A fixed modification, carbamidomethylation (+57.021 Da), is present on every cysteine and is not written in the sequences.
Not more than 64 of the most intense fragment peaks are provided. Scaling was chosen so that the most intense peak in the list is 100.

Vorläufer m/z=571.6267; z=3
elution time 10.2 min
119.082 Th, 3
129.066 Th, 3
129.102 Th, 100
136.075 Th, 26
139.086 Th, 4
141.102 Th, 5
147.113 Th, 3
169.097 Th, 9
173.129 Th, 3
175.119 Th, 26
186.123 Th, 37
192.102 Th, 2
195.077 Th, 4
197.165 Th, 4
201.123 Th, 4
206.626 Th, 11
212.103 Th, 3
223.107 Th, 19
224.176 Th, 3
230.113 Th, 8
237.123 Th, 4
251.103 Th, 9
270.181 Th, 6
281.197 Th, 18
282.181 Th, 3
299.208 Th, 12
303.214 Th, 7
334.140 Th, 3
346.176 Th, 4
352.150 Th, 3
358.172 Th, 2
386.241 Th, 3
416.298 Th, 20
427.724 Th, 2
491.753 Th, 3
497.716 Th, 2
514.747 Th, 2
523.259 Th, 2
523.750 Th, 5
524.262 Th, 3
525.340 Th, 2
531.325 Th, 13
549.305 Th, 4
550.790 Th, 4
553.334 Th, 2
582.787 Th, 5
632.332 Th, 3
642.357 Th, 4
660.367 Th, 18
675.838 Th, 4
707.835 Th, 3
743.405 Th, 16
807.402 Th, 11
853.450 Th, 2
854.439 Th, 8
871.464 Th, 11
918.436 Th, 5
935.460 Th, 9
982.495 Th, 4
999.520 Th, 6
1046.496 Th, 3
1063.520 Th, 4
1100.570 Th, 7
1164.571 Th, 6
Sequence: GKLSYTQQM[Oxidation]EDLKR
Chance of being right: 99%
PTMs: oxidation on M9 | Elemental formula: C72H121N21O25S | Precursor mass error: +1.1 ppm | Explained intensity: 66% | Protein match: Myosin-6 (Myh6, Q02566) | Protein's organism: Mus musculus
Peak identities:
119.082 Th, 3 "n/a"
129.066 Th, 3 "n/a"
129.102 Th, 100 "n/a"
136.075 Th, 26 "Imm-Y"
139.086 Th, 4 "n/a"
141.102 Th, 5 "b3-18^2"
147.113 Th, 3 "n/a"
169.097 Th, 9 "b2-17"
173.129 Th, 3 "LS-28 internal"
175.119 Th, 26 "y1"
186.123 Th, 37 "b2"
192.102 Th, 2 "n/a"
195.077 Th, 4 "n/a"
197.165 Th, 4 "n/a"
201.123 Th, 4 "LS internal"
206.626 Th, 11 "n/a"
212.103 Th, 3 "TQ-18 internal"
223.107 Th, 19 "SY-28 internal"
224.176 Th, 3 "n/a"
230.113 Th, 8 "TQ internal"
237.123 Th, 4 "n/a"
251.103 Th, 9 "SY internal"
270.181 Th, 6 "n/a"
281.197 Th, 18 "b3-18"
282.181 Th, 3 "b3-17"
299.208 Th, 12 "b3"
303.214 Th, 7 "y2"
334.140 Th, 3 "SYT-18 internal"
346.176 Th, 4 "n/a"
352.150 Th, 3 "SYT internal"
358.172 Th, 2 "TQQ internal"
386.241 Th, 3 "b4"
416.298 Th, 20 "y3"
427.724 Th, 2 "n/a"
491.753 Th, 3 "n/a"
497.716 Th, 2 "n/a"
514.747 Th, 2 "n/a"
523.259 Th, 2 "y8-18^2"
523.750 Th, 5 "y8-17^2"
524.262 Th, 3 "n/a"
525.340 Th, 2 "n/a"
531.325 Th, 13 "y4"
549.305 Th, 4 "b5"
550.790 Th, 4 "y9-64^2"
553.334 Th, 2 "n/a"
582.787 Th, 5 "y9^2"
632.332 Th, 3 "n/a"
642.357 Th, 4 "y5-18"
660.367 Th, 18 "y5"
675.838 Th, 4 "y11-64^2"
707.835 Th, 3 "y11^2"
743.405 Th, 16 "y6-64"
807.402 Th, 11 "y6"
853.450 Th, 2 "n/a"
854.439 Th, 8 "n/a"
871.464 Th, 11 "y7-64"
918.436 Th, 5 "y7-17"
935.460 Th, 9 "y7"
982.495 Th, 4 "n/a"
999.520 Th, 6 "y8-64"
1046.496 Th, 3 "y8-17"
1063.520 Th, 4 "y8"
1100.570 Th, 7 "y9-64"
1164.571 Th, 6 "y9"

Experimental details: Sampled organism(s): Mus musculus. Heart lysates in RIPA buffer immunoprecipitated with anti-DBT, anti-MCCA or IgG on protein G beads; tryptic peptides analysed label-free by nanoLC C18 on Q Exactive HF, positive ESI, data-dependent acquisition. Experimental condition: genotype: wild type; treatment: IgG control pull-down. Digested with trypsin. Frag. method: HCD.